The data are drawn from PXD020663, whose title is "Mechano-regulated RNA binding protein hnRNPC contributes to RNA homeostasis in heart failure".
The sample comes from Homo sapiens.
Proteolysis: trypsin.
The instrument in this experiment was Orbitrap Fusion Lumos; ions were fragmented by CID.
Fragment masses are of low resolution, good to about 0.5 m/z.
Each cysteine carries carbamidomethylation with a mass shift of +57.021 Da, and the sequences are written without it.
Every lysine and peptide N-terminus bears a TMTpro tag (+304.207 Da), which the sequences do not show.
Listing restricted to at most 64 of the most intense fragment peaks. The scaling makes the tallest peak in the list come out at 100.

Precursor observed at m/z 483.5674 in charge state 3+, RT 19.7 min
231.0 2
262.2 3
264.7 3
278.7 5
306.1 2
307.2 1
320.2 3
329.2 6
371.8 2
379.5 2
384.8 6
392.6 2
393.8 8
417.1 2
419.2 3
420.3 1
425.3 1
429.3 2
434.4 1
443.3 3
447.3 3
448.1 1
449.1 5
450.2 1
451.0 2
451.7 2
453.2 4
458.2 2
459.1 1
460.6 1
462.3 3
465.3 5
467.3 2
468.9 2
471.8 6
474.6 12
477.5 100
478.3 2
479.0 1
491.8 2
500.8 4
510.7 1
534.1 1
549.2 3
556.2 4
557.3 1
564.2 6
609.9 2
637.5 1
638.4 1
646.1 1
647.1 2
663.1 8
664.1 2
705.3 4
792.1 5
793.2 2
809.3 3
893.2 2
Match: GGHTEVDNCR, 0.99
PTMs: only the fixed ones
Monoisotopic mass: 1447.6799 Da
Mass error: +0.3 ppm
Bonds covered: 6 of 9
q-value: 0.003
Neutral mass: 1447.680 Da
Ions assigned: 393.8 (b5++) | 419.2 (b2+) | 443.3 (b6++) | 447.3 (y7++) | 449.1 (y3+) | 450.2 (y3+ isotope) | 477.5 (precursor-H2O+++) | 500.8 (b7++) | 556.2 (b3+) | 557.3 (b3+ isotope) | 564.2 (y4+) | 663.1 (y5+) | 664.1 (y5+ isotope) | 792.1 (y6+) | 793.2 (y6+ isotope) | 893.2 (y7+)